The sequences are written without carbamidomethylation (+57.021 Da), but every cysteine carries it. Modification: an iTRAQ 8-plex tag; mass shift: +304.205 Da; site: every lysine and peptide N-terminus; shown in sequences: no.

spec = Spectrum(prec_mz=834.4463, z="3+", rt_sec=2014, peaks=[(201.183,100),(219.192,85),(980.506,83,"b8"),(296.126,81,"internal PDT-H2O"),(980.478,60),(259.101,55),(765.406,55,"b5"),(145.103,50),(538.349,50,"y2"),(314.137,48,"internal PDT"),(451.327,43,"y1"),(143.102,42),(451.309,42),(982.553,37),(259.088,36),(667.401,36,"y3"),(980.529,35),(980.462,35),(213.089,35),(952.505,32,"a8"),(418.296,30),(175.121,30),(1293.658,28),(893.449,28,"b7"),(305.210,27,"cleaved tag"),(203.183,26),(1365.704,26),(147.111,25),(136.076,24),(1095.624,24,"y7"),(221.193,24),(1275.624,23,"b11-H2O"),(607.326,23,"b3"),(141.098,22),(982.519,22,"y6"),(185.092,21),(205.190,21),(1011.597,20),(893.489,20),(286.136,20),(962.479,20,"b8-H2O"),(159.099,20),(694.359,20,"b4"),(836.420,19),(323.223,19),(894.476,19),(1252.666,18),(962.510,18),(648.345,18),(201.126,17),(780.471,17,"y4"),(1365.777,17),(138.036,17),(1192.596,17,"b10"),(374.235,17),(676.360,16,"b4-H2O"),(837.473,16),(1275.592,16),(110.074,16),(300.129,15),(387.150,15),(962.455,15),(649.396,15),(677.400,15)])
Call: SSQSAAGSPDTIISDLESK (99%)
Modified residues: only the fixed ones | Chemical formula: C91[13C]14H177N27[15N]2O40 | Bond coverage: 12 of 18 | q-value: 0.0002 | Source protein: Anamorsin homolog (Ahy_A03g016483, A0A445E3L1) | Residues: 813-831 | Taxon: Arachis hypogaea | Precursor neutral mass: 2500.317 Da | Stretches of unproven order: S1-Q3, A6-G7, P9-D10, T11-I12, S14-D15

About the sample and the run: Derived from Arachis hypogaea. Conditions of this sample: run type: fraction series; material: shell; extract: high-pH reversed-phase peptide fraction; itraq channels: mixed treatment conditions. The peptides come from proteins digested with trypsin. Data were collected on TripleTOF 5600.